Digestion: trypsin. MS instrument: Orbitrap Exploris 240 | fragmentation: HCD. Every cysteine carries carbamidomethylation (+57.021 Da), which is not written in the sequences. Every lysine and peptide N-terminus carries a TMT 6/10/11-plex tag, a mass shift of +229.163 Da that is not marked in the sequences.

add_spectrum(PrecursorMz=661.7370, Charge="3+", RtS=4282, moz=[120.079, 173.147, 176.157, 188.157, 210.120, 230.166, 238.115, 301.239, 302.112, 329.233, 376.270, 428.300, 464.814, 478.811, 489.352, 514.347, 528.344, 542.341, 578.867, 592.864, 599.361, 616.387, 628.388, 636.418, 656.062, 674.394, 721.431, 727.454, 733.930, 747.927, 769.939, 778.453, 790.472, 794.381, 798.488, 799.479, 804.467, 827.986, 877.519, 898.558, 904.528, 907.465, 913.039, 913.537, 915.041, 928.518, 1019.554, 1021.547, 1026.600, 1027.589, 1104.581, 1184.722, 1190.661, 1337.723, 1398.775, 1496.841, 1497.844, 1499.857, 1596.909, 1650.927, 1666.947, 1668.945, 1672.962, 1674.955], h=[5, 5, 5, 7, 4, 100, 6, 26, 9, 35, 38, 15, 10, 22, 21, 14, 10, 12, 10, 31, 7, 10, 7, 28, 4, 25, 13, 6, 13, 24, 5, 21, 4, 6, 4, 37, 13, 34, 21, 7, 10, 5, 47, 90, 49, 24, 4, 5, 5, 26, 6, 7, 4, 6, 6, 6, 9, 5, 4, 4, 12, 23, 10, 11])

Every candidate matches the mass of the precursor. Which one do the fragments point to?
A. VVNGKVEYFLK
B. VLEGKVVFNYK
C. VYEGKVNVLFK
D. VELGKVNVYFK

A = VVNGKVEYFLK. The number of matched b and y ions is 20 for A, 5 for B, 6 for C and 5 for D.

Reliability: 99%
Ion assignments: imm. F at 120.079, tag ion at 230.166, a1 at 301.239, b1 at 329.233, y1 at 376.270, b2 at 428.300, b5++ at 478.811, y2 at 489.352, a3 at 514.347, b6++ at 528.344, b3 at 542.341, b7++ at 592.864, b4 at 599.361, int. VNGK at 628.388, y3 at 636.418, p-NH3+++ at 656.062, b8++ at 674.394, y8++ at 721.431, b9++ at 747.927, y9-NH3++ at 769.939, y9++ at 778.453, y4 at 799.479, b10++ at 804.467, y10++ at 827.986, y5 at 928.518, y6 at 1027.589, b7 at 1184.722